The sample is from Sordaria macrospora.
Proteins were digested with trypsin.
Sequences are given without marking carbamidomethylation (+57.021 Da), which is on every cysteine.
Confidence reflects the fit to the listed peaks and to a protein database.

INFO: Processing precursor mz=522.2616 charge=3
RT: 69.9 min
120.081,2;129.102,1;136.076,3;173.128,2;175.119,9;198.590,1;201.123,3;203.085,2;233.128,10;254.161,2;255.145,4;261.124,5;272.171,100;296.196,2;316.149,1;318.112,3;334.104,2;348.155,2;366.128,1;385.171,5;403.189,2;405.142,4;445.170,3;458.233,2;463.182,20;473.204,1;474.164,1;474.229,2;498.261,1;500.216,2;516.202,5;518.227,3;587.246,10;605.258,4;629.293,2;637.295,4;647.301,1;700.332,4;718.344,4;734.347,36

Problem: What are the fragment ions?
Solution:
175.12	y(1)
272.17	y(2)
474.23	y(4)
637.30	y(5)
734.35	y(6)
201.12	b(2)
647.30	b(6)
718.34	b(7)
254.16	y(2)-18
255.15	y(2)-17
296.20	b(3)-18
498.26	b(5)-18
629.29	b(6)-18
700.33	b(7)-18
173.13	a(2)
203.09	int(MA)
233.13	int(PY-28)
261.12	int(PY)
316.15	int(LSD)
318.11	int(DMA)
334.10	int(SDM)
348.16	int(PYS)
366.13	int(YSD)
405.14	int(SDMA)
463.18	int(PYSD)
136.08	imm Y

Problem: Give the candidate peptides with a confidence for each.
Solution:
1) LSLSDMAIPYSDPR [high]